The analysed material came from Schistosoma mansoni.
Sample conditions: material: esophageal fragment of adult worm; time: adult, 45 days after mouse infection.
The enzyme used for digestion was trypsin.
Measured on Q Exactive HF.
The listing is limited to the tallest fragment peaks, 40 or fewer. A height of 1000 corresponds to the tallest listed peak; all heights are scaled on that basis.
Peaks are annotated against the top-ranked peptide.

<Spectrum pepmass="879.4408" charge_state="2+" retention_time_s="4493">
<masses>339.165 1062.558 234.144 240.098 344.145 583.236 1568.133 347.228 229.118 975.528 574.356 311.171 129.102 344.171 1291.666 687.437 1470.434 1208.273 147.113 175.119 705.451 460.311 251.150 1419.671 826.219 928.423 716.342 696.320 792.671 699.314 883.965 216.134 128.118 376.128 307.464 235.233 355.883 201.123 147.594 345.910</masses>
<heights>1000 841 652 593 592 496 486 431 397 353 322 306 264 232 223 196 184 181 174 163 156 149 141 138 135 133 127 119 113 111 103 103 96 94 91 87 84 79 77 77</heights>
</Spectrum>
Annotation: y1 147.113, y2 234.144, y3 347.228, y4 460.311, y5 574.356, y6 687.437, y8 975.528, y9 1062.558, b2 240.098, b3 339.165, b5 583.236, b6 696.320, y1-18 129.102, y2-18 216.134, a3 311.171, internal-LS 201.123, internal-VE 229.118, internal-VED 344.145, internal-SC(cam)Q 376.128
Putative IDs: {"(pyro)-QQVEDLSC(cam)QLNILSK": 0.99}
Calculated monoisotopic mass: 1756.8666 Da
Share of listed intensity explained: 70%
Bonds covered: 11 of 14
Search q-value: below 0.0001